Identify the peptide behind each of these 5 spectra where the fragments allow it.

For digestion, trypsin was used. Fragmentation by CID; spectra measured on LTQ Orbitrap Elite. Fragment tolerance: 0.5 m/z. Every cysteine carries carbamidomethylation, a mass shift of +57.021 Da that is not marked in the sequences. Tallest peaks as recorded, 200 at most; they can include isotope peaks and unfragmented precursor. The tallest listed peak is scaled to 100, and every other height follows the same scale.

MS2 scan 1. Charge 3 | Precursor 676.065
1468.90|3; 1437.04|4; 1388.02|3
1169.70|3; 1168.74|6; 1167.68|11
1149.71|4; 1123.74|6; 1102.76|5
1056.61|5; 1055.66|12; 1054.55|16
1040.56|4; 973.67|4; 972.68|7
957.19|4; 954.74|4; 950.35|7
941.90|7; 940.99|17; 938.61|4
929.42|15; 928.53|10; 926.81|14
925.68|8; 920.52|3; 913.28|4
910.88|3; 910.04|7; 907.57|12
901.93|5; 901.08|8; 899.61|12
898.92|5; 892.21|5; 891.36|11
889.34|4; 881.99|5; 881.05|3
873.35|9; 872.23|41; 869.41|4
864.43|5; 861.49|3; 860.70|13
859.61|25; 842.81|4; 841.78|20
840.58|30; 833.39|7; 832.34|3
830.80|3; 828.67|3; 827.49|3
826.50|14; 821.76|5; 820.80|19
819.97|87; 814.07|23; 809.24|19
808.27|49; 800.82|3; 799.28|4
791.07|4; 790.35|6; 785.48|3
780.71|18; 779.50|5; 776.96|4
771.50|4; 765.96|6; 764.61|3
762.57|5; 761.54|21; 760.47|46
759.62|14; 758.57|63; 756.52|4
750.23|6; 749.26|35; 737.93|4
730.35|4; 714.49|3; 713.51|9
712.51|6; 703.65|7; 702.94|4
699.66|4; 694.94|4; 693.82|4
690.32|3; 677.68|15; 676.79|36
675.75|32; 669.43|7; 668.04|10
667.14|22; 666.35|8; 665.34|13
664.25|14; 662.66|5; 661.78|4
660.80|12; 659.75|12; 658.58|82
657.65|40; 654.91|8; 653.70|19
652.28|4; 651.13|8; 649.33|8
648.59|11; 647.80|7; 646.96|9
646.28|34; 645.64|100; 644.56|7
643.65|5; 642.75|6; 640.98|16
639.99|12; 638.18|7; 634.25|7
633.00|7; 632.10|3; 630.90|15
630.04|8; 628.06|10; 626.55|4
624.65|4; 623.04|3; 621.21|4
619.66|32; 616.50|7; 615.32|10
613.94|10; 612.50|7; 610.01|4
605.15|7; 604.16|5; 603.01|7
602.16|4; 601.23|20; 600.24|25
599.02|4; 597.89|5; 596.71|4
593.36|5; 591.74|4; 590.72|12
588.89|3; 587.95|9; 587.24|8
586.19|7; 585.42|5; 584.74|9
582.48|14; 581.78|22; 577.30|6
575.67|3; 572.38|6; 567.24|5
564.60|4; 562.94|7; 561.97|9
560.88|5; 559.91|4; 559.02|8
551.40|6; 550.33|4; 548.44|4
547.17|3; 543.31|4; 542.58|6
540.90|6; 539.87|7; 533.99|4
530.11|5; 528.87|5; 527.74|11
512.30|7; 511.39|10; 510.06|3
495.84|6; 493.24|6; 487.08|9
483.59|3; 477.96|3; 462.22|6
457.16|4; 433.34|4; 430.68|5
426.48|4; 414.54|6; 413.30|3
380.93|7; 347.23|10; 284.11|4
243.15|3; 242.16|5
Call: GIVK[Methyl]VGEEVEIVGIKDTVK - 75%
Peak assignments: 758.57 (y14++); 808.27 (y15++); 760.47 (y7+); 619.66 (y17+++); 840.58 (b16++); 859.61 (y8+); 761.54 (y7+ M+1); 940.99 (b18++); 1054.55 (b10+); 826.50 (b8+); 860.70 (y8+ M+1); 907.57 (b9-H2O+); 1055.66 (b10+ M+1); 527.74 (b10++); 1167.68 (b11+); 891.36 (b17++); 347.23 (y3+); 511.39 (b5+); 928.53 (y17++); 487.08 (y9++ or y13+++); 584.74 (b11++); 925.68 (b9+); 972.68 (y9+); 462.22 (y4+); 1168.74 (b11+ M+1); 973.67 (y9+ M+1); 827.49 (b8+ M+1)

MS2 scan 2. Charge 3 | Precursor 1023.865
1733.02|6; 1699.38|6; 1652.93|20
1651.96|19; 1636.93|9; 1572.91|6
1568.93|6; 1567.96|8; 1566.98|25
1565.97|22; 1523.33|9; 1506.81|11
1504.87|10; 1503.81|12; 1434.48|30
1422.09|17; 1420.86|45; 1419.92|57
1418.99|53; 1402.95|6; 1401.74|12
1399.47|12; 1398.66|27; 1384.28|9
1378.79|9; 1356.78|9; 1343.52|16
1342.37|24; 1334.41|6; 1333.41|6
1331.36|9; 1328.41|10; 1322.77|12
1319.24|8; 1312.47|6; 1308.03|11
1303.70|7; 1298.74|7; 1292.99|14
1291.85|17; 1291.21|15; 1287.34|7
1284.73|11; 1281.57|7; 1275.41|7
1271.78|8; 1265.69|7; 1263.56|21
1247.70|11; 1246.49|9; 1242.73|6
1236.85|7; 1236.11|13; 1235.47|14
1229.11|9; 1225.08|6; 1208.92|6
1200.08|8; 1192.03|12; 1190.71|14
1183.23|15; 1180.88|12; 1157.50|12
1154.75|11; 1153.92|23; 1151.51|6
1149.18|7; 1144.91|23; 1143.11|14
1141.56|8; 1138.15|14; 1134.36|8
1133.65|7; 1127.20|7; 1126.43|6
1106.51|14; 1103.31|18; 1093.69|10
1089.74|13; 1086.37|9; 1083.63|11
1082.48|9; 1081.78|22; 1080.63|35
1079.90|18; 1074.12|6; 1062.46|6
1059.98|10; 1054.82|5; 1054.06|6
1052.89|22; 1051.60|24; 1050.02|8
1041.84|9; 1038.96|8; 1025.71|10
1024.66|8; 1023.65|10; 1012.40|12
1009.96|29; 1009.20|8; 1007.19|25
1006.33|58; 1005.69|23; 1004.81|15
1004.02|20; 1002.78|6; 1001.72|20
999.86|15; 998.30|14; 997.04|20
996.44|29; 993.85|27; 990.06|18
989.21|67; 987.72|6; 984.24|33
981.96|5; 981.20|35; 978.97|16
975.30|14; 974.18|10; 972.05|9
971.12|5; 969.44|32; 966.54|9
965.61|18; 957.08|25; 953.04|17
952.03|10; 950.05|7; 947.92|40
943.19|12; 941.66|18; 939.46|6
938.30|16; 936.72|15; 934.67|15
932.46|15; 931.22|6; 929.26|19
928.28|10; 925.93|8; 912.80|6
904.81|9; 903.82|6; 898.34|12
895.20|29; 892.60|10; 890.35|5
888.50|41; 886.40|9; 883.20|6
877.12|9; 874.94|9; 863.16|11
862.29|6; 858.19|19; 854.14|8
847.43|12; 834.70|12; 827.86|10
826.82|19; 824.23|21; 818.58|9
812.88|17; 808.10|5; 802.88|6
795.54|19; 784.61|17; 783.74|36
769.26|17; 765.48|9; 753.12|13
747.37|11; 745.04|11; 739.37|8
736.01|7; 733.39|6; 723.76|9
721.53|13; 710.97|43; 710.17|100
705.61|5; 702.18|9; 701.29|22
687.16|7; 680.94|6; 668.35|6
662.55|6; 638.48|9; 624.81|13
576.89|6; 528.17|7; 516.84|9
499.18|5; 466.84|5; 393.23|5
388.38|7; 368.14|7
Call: GGDE[Methyl]DLYKKLNSAVFPGGQGGPLMHVIAGK - 50%; alternatively GGDED[Methyl]LYKKLNSAVFPGGQGGPLMHVIAGK - 25%; alternatively GGD[Methyl]EDLYKKLNSAVFPGGQGGPLMHVIAGK - 5%
The doubt is over which residue is modified.
Peak assignments (first sequence): 710.17 (y15++); 1419.92 (y15+ M+1); 1418.99 (y15+); 947.92 (y27+++); 783.74 (y16++); 1080.63 (y22-H2O++); 969.44 (y20++); 1566.98 (y16+ M+1); 1153.92 (y23++); 1565.97 (y16+); 1652.93 (b15+ M+1); 1651.96 (b15+); 965.61 (y9+); 1291.85 (y25++); 1235.47 (y24++); 1089.74 (y22++); 753.12 (b14++); 1247.70 (b11+ or y13-NH3+); 1506.81 (y29++); 966.54 (y9+ M+1); 874.94 (b16++); 1303.70 (y14-H2O+); 1133.65 (b10+); 388.38 (y4+)

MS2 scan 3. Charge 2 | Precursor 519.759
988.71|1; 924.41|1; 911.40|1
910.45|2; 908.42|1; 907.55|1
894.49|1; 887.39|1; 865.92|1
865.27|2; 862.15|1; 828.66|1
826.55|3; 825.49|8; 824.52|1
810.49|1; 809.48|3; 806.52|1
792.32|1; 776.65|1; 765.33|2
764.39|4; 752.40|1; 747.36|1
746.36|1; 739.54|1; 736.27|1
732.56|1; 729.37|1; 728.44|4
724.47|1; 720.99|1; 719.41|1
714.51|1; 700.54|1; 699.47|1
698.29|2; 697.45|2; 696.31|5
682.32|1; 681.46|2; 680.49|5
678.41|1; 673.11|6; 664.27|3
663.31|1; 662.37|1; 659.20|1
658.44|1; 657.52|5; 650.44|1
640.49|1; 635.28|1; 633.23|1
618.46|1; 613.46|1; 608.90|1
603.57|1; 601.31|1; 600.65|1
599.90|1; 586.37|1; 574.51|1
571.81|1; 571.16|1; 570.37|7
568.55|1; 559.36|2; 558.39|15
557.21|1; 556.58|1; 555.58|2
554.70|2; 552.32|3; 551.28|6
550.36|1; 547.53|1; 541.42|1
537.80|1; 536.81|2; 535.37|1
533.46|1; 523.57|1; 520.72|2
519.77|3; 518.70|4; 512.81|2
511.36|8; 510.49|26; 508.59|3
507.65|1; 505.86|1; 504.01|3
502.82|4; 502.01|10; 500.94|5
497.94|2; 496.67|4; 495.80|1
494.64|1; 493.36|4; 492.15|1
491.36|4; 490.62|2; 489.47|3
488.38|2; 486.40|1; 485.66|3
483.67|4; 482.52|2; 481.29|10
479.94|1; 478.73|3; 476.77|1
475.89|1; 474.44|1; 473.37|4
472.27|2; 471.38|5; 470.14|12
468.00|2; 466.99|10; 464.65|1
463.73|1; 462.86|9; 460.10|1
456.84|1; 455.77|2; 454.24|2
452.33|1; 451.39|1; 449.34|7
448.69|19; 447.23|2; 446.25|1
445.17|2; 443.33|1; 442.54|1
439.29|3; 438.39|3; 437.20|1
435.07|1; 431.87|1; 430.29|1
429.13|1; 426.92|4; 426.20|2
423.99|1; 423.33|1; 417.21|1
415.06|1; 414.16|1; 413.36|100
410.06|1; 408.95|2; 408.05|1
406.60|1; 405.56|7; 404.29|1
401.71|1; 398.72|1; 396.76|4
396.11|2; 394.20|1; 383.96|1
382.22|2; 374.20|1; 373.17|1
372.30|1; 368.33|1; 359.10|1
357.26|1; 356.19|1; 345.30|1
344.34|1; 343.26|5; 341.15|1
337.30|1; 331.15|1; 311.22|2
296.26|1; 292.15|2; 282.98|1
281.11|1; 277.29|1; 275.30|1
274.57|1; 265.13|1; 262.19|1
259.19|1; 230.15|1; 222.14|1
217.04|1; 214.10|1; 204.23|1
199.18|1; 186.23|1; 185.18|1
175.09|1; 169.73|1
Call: no reliable match

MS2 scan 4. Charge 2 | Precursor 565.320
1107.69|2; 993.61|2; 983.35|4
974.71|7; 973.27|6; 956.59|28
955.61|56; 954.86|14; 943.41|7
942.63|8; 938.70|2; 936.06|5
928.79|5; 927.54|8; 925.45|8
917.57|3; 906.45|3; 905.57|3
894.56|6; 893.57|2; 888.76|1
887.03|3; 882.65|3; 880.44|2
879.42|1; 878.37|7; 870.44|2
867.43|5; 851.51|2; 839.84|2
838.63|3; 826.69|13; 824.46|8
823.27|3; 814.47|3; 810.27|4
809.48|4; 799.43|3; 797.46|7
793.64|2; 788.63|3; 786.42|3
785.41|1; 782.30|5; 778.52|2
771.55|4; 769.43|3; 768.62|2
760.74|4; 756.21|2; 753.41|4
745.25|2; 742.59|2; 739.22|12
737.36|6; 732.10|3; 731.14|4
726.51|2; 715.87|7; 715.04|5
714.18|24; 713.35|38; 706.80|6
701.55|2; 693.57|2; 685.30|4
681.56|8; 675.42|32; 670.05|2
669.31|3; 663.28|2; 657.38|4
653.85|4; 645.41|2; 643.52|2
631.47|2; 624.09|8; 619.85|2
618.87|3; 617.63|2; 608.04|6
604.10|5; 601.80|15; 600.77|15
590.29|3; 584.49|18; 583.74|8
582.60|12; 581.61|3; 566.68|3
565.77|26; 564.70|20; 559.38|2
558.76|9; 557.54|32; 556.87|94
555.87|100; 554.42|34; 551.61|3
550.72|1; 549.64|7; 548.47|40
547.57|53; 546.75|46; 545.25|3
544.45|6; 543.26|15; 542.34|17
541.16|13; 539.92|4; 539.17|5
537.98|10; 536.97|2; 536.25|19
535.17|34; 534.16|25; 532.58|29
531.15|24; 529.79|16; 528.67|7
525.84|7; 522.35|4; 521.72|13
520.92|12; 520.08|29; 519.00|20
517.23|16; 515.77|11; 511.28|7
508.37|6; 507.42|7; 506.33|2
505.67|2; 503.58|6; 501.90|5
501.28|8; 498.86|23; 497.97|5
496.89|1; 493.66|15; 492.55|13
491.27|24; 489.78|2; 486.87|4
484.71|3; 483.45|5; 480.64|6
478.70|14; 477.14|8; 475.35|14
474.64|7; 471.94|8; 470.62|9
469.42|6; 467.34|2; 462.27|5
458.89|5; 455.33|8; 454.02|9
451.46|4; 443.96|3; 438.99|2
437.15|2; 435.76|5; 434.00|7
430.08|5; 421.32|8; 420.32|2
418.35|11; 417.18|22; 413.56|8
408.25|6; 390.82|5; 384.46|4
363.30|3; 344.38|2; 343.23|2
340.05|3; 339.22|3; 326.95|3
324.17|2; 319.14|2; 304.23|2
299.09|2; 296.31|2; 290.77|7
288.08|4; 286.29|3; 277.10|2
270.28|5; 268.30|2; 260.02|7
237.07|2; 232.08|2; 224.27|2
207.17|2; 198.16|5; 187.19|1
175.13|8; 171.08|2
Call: unknown

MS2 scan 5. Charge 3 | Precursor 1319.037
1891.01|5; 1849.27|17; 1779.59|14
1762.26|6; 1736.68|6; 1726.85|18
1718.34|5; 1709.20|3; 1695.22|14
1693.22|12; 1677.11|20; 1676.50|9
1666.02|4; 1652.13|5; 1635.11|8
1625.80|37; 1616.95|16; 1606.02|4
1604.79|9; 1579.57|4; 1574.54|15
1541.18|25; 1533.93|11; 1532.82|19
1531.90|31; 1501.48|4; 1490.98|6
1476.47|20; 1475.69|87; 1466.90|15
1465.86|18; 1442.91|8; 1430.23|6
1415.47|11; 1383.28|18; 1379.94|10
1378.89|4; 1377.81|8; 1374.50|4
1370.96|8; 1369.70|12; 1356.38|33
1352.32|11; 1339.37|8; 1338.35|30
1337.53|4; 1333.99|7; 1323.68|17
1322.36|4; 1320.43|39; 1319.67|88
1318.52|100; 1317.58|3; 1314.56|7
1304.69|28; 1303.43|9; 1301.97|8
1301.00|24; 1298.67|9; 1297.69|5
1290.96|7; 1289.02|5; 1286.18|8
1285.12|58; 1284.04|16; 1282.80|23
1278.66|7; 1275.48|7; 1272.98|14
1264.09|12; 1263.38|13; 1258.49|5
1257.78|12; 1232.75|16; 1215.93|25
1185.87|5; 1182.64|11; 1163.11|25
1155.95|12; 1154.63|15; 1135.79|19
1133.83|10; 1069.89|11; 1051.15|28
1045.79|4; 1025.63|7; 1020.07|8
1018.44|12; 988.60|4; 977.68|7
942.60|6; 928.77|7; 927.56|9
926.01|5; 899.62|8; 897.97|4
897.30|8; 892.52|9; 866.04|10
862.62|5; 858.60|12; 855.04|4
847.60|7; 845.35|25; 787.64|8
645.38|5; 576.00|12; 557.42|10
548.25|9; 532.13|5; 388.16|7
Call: LVTYQTDALGQPVHQILVEAATDIDKELYLGAVVDR with an M+1 precursor - 55%
Peak assignments: 1475.69 (y27++ or b27++); 1285.12 (y23++); 1531.90 (y28++ or b28++); 1232.75 (b23++); 1369.70 (b13-NH3+); 892.52 (y8+ or b8+); 1377.81 (y12+); 1490.98 (y13+); 1378.89 (y12+ M+1)